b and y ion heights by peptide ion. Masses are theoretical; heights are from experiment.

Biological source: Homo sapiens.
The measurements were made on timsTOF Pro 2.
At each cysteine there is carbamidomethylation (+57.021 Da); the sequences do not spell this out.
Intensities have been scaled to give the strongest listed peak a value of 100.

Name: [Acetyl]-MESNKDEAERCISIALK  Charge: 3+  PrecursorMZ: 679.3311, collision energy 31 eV
545.308 60 y9++
645.348 67 y11++
702.861 33 y12++
747.298 46 b6
766.909 47 y13++
796.838 29 b13++
853.380 28 b14++
867.446 38 y15++
876.340 20 b7
888.898 38 b15++
931.967 100 y16++
945.440 36 b16++

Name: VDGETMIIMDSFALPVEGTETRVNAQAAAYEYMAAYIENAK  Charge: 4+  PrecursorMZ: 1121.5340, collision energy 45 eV
574.320 63 y5
633.255 49 b6
737.383 68 y6
746.339 86 b7
808.420 58 y7
859.423 69 b8
879.457 100 y8
1010.498 27 y9
1105.490 34 b10
1173.561 73 y10
1192.522 63 b11
1480.708 30 y27++
1536.704 60 y13

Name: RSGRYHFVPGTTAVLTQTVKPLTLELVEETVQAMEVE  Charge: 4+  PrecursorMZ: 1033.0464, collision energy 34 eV
502.265 100 b8++
507.212 73 y4
578.249 26 y5
706.308 60 y6
805.376 44 y7
906.424 49 y8
1029.537 57 y18++
1035.466 32 y9
1036.555 48 b19++
1164.509 62 y10
1193.625 8 y21++

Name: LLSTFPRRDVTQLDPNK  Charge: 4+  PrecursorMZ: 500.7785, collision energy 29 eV
227.175 24 b2
261.156 36 y2
358.208 100 y3
473.235 20 y4
586.320 10 y5
593.315 31 y10++
643.864 28 b11++
671.365 28 y11++
707.894 21 b12++
714.378 14 y6
793.426 18 y13++
815.426 25 y7
821.949 19 b14++
887.466 46 y15++
914.494 24 y8
1341.723 22 y11

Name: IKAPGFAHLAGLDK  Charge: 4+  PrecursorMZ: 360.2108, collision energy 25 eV
313.223 46 b3
412.735 100 y8++
432.245 80 y4
503.282 96 y5
753.425 41 y7
824.462 22 y8
971.531 58 y9
1028.552 48 y10

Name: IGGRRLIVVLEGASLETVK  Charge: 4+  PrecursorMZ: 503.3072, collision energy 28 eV
347.229 31 y3
383.756 33 b7++
433.290 29 b8++
476.271 41 y4
482.824 100 b9++
539.366 70 b10++
540.336 16 b5
589.356 50 y5
603.888 31 b11++
632.398 93 b12++
667.917 41 b13++
676.388 33 y6
711.433 23 b14++
747.425 37 y7
766.505 28 b7
804.446 24 y8
832.496 19 b16++
865.573 16 b8
933.489 21 y9
964.641 25 b9

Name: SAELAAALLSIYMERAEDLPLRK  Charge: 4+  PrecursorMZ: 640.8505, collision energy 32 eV
288.119 52 b3
416.298 25 y3
543.277 95 b6
614.314 39 b7
626.435 49 y5
679.366 43 y11++
817.440 82 y13++
860.956 59 y14++
910.467 41 b17++
917.498 72 y15++
974.040 100 y16++
1009.559 31 y17++
1045.077 51 y18++

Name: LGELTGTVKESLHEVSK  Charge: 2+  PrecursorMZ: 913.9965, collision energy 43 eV
333.213 100 y3
599.315 53 y5
712.399 78 y6
771.425 86 b8
928.473 77 y8
1056.568 44 y9
1115.594 23 b11
1155.637 47 y10
1228.678 34 b12
1313.706 52 y12
1414.754 74 y13

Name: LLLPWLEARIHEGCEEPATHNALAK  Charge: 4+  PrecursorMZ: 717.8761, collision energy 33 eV
218.150 44 y2
227.175 39 b2
331.234 39 y3
340.259 100 b3
377.714 55 y7++
437.312 15 b4
461.759 36 y9++
516.314 29 y5
526.280 22 y10++
623.392 23 b5
653.373 31 y6
670.817 44 y12++
671.903 47 b11++
699.328 32 y13++
736.476 13 b6
754.421 11 y7
763.849 38 y14++
825.458 7 y8
832.378 55 y15++
865.518 24 b7
888.920 29 y16++
909.472 32 b15++
922.510 68 y9
973.993 36 b16++
1051.553 26 y10
1067.011 31 y19++
1123.553 38 y20++
1180.596 17 y11
1205.740 15 b10
1216.592 15 y21++
1321.661 8 y23++
1397.648 21 y13

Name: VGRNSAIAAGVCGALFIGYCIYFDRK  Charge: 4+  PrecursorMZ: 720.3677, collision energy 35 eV
257.640 4 b5++
385.219 100 b8++
421.232 52 y6++
514.273 9 b5
565.309 92 y4
585.310 54 b6
611.290 42 y9++
698.394 58 b7
728.373 49 y5
741.366 54 y11++
769.432 45 b8
833.427 73 y13++
840.469 51 b9
841.457 49 y6
861.937 43 y14++
897.490 50 b10
941.953 40 y15++
991.487 78 y16++
996.559 50 b11
1019.997 29 y17++
1055.516 40 y18++
1164.551 25 y8
1221.572 33 y9
1334.656 40 y10
1594.809 24 y12